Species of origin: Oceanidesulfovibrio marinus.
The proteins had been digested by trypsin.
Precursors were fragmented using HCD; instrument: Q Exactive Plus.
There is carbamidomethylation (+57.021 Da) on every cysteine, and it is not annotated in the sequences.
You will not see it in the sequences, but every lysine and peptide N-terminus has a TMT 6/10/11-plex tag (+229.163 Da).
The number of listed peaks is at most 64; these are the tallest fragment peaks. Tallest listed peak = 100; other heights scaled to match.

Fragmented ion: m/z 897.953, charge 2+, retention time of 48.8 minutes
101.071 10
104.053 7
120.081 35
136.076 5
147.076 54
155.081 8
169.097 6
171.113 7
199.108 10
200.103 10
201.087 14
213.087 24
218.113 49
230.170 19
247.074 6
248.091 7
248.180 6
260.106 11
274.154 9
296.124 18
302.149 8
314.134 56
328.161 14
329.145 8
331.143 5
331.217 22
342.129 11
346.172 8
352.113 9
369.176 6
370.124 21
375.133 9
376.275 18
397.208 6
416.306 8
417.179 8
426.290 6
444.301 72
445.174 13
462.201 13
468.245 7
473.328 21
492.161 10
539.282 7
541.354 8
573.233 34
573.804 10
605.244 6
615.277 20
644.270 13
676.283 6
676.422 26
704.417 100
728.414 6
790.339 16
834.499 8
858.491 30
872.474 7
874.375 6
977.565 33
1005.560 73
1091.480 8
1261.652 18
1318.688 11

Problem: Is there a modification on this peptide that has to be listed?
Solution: No reportable modification.

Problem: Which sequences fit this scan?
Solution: TLPYPGFPTDMQAQ - 0.99

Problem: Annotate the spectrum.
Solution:
mz,ion
101.071,imm(Q)
104.053,imm(M)
120.081,imm(F)
136.076,imm(Y)
147.076,y1
155.081,PG internal
171.113,PT-CO internal
199.108,PT internal
200.103,y2-H2O
201.087,y2-NH3
218.113,y2
230.170,intact tag
247.074,DM internal
260.106,MQ internal
296.124,PTD-H2O internal
302.149,PGF internal
314.134,PTD internal
328.161,y3-H2O
329.145,y3-NH3
331.143,MQA internal
331.217,b1
346.172,y3
375.133,DMQ internal
416.306,a2
426.290,b2-H2O
444.301,b2
445.174,PTDM internal
541.354,b3
573.233,PTDMQ internal
615.277,PGFPTD internal
644.270,PTDMQA internal
676.422,a4
704.417,b4
790.339,y7
858.491,b6
977.565,a7
1005.560,b7
1091.480,y10
1318.688,b10

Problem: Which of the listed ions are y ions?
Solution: y1, y2, y3, y7 and y10.

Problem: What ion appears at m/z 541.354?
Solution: At m/z 541.354 the ion is b3, which denotes the first 3 residues (TLP), charge 1+.

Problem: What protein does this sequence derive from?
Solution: UDP-N-acetylglucosamine 1-carboxyvinyltransferase (murA, A0ABX6NIE7), residues 298 to 311.

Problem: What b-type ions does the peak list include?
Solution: b1, b2, b3, b4, b6, b7 and b10.